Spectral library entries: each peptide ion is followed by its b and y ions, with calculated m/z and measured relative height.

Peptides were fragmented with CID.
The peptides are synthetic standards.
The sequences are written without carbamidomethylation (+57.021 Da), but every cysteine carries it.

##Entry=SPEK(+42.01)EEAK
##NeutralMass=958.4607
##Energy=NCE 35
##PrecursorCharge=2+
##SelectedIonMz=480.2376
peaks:
[147.113,8.0] y1
[185.092,8.0] b2
[218.150,28.0] y2
[242.624,3.0] b4++
[307.145,1.0] b5++
[314.135,6.0] b3
[323.674,1.0] y5++
[347.193,13.0] y3
[371.666,6.0] b6++
[388.195,100.0] y6++
[407.185,31.0] b7++
[436.722,83.0] y7++
[476.235,3.0] y4
[484.240,4.0] b4
[613.283,23.0] b5
[646.341,46.0] y5
[742.325,36.0] b6
[775.383,26.0] y6
[813.362,17.0] b7
[872.436,4.0] y7

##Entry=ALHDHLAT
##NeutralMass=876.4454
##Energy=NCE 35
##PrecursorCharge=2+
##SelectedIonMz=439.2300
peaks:
[185.128,2.0] b2
[191.103,4.0] y2
[287.640,3.0] b5++
[304.187,2.0] y3
[322.187,3.0] b3
[344.182,17.0] b6++
[347.169,17.0] y6++
[379.701,100.0] b7++
[403.711,3.0] y7++
[556.273,2.0] y5
[574.273,6.0] b5
[687.357,9.0] b6
[693.331,4.0] y6
[758.394,8.0] b7

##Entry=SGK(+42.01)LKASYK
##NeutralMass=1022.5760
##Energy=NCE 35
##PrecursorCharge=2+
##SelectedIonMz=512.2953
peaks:
[147.113,9.0] y1
[278.676,1.0] b5++
[298.674,1.0] y5++
[310.176,21.0] y2
[315.166,100.0] b3
[355.216,2.0] y6++
[357.711,1.0] b7++
[397.208,28.0] y3
[428.250,25.0] b4
[439.243,2.0] b8++
[440.269,61.0] y7++
[468.245,67.0] y4
[468.779,18.0] y8++
[556.345,4.0] b5
[596.340,52.0] y5
[627.382,20.0] b6
[709.424,75.0] y6
[714.414,30.0] b7
[877.478,52.0] b8
[879.530,7.0] y7